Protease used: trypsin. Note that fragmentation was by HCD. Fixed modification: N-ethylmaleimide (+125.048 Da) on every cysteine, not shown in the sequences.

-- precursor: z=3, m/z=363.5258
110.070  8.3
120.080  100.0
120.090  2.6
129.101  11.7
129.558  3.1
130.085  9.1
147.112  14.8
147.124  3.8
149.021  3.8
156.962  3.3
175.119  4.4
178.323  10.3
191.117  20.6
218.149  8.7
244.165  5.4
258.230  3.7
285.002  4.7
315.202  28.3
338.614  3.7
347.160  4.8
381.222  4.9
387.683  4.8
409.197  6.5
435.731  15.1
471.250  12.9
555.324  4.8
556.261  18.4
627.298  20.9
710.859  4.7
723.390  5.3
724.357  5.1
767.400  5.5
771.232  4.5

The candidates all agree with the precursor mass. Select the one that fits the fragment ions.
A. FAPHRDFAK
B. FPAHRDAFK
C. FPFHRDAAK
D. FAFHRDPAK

Choice D (FAFHRDPAK). Totals of matched b and y ions: 5 for A, 3 for B, 3 for C and 7 for D.

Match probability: 0.99
Identified fragments: imm(F) (120.080); y3 (315.202); a2 (191.117); internal FHRD (556.261); y7^2 (435.731); y1 (147.112); y8^2 (471.250); y1-H2O (129.101); y1-NH3 (130.085); y2 (218.149); imm(H) (110.070); y6 (723.390); b6^2 (387.683)